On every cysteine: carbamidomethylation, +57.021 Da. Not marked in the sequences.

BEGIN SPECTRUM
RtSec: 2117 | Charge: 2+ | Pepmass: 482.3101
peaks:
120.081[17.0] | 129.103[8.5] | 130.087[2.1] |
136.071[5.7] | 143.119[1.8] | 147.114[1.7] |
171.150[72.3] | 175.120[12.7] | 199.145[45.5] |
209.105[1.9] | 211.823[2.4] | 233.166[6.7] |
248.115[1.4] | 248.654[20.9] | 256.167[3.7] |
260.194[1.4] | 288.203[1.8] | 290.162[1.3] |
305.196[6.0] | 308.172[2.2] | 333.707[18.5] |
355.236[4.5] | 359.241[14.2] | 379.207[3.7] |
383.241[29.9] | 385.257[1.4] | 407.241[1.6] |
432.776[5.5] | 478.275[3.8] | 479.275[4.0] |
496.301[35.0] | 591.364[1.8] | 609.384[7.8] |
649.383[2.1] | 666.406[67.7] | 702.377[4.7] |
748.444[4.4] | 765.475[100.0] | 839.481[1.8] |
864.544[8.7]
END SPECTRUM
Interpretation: VVVGIHALR [99%]
Precursor mass error: +3.2 ppm; Backbone bonds with an ion: 8 of 8; Protein match: Oligopeptide ABC transporter, permease protein (BruAb2_0686, Q577U1); Residues: 218-226; Protein's organism: Brucella abortus; Neutral mass: 962.606 Da; Stretches of unproven order: none
Fragment annotation: 171.150 a2; 175.120 y1; 199.145 b2; 209.105 int. HA; 248.654 y4++; 256.167 int. VVG; 288.203 y2; 305.196 y5++; 308.172 int. GIH; 333.707 y6++; 355.236 b4; 359.241 y3; 379.207 int. GIHA; 383.241 y7++; 407.241 int. VGIH; 432.776 y8++; 479.275 y4-NH3; 496.301 y4; 609.384 y5; 649.383 y6-NH3; 666.406 y6; 748.444 y7-NH3; 765.475 y7; 864.544 y8

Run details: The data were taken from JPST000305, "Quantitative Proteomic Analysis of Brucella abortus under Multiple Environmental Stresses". The specimen is from Brucella abortus. Sample conditions: strain: 104-M; material: cells. For digestion, trypsin was used. Mass spectrometer: Q Exactive.